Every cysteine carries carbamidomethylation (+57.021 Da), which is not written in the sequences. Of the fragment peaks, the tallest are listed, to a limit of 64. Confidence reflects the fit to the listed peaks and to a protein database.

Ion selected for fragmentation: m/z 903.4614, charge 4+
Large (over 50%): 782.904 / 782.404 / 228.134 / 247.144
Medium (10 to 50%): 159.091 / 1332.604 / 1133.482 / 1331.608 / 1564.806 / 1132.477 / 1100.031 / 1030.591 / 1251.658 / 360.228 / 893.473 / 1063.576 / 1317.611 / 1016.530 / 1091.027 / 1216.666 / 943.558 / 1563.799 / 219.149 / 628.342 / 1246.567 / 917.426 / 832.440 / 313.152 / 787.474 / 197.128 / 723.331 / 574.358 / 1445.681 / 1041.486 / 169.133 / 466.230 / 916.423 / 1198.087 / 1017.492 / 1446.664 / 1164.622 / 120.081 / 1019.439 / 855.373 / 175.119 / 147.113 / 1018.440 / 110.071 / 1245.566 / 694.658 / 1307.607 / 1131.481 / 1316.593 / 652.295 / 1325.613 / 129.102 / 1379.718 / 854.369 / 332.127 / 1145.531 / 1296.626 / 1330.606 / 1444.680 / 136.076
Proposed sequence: LGVHALSCHGWVLGEHGDSSVPVWSGVNVAGVSLK - possible, 60%; another sequence or form - possible, 40%
Measured neutral mass: 3609.816 Da
Peak annotations: immonium H = 110.07 | y1-H2O = 129.10 | y1 = 147.11 | immonium W = 159.09 | y6 = 574.36 | y8 = 787.47 | y10 = 943.56 | y11 = 1030.59 | b20-H2O 2+ = 1041.49 | b21-H2O 2+ = 1091.03 | b21 2+ = 1100.03 | b23 2+ = 1198.09 | y12 = 1216.67
Probably co-isolated: LNMEAINYMAADGDFK (2+, m/z 901.90): b2 = 228.13 | y4 = 466.23 | y6 = 652.30 | y7 = 723.33 | y8 = 854.37 | y10 = 1131.48

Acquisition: Organism: Mus musculus. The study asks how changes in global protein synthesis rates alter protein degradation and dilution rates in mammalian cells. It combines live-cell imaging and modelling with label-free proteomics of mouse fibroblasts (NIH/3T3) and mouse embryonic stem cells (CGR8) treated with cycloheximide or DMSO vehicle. enzyme=trypsin. Precursors were fragmented using HCD; instrument: Orbitrap Exploris 480.